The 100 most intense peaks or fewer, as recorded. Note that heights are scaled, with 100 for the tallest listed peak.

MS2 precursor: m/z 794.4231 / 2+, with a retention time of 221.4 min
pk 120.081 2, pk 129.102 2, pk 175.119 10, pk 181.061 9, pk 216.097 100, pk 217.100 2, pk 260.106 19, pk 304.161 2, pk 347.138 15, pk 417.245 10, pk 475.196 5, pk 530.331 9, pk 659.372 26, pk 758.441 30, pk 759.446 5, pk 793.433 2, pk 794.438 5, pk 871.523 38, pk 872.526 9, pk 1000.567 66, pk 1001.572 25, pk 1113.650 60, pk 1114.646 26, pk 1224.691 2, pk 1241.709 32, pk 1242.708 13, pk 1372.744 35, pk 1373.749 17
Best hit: SQMQLELVEIIER, probability 0.99
Theoretical neutral mass: 1586.8338 Da; Precursor error: -1.4 ppm; Explained intensity: 96%; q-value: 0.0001; Residues whose order the peaks leave open: S1-Q2
Assignments: [(216.097, "b2"), (1000.567, "y8"), (1113.650, "y9"), (871.523, "y7"), (1372.744, "y11"), (1241.709, "y10"), (758.441, "y6"), (659.372, "y5"), (1114.646, "y9 isotope"), (1001.572, "y8 isotope"), (260.106, "internal-QM"), (1373.749, "y11 isotope"), (347.138, "b3"), (1242.708, "y10 isotope"), (175.119, "y1"), (417.245, "y3"), (530.331, "y4"), (872.526, "y7 isotope"), (759.446, "y6 isotope"), (475.196, "b4"), (304.161, "y2"), (1224.691, "y10-NH3"), (217.100, "b2 isotope")]

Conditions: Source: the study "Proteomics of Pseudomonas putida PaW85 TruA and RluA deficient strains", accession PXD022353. In terms of species, the sample is from Pseudomonas putida KT2440. Sample details: strain: PaW85 (KT2440 isogenic); material: whole cells; genotype: truA deletion; medium: M9 glucose + casamino acids; time: mid-log phase. Proteins were proteolysed with trypsin. The experiment used LTQ Orbitrap XL as its mass spectrometer.